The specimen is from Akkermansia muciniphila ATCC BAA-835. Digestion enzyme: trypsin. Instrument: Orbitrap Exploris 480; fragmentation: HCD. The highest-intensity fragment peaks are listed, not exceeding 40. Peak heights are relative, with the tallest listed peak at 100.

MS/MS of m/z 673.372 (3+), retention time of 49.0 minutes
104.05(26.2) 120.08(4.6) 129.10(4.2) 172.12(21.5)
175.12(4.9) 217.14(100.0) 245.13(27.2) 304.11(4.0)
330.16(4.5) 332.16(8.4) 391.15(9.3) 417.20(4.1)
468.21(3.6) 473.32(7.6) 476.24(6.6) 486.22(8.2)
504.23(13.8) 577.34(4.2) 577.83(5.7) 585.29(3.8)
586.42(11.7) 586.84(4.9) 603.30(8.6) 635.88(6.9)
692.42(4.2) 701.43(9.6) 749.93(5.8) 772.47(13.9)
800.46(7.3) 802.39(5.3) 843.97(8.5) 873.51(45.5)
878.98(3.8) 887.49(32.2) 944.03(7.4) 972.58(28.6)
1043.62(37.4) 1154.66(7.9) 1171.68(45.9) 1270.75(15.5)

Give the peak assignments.
ion	m/z
M immonium	104.05
y(1)	175.12
a(2)	217.14
b(2)	245.13
internal STD	304.11
internal TDL	330.16
b(3)	332.16
internal SSTD	391.15
internal STDL	417.20
y(4)	473.32
y(11)-H2O++	577.34
y(11)-NH3++	577.83
y(12)++	635.88
y(13)++	692.42
y(6)	701.43
y(14)++	749.93
y(7)	772.47
y(15)++	800.46
y(16)++	843.97
y(8)	873.51
y(17)-NH3++	878.98
y(17)++	887.49
y(18)++	944.03
y(9)	972.58
y(10)	1043.62
y(11)-NH3	1154.66
y(11)	1171.68
y(12)	1270.75

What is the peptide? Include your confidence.
MLSSTDLVQAVTADLGKIR
Assignment confidence: 0.99
Lower-ranked matches: none found

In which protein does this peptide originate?
Hydroxyethylthiazole kinase (thiM, B2UP55), residues 1 to 19.

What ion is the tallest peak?
What appears at m/z 217.14 is a(2), namely the first 2 residues (ML), charge 1+, minus CO.

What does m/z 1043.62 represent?
At m/z 1043.62: y(10), corresponding to the last 10 residues (AVTADLGKIR), charge 1+.